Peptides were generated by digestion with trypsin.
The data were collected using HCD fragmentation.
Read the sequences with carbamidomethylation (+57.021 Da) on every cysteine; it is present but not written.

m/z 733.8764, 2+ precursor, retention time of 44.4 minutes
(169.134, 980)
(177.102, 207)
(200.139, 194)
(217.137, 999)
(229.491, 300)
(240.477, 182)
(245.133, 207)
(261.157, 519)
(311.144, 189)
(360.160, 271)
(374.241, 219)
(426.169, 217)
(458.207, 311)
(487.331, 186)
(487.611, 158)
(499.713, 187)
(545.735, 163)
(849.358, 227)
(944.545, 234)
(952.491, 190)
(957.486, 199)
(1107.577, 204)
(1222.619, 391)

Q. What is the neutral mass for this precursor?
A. A neutral mass of 1465.738 Da follows from (m/z − 1.00728) × 2.

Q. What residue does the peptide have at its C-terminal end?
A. Lysine, written K.

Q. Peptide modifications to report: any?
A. The answer is no.

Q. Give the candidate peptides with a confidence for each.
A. IMDYFFYLINK (99%)

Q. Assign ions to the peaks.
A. 217.137 [a2] | 261.157 [y2] | 1222.619 [y9] | 458.207 [int YFF] | 360.160 [b3] | 374.241 [y3] | 426.169 [int DYF] | 245.133 [b2]

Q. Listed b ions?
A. b2 and b3.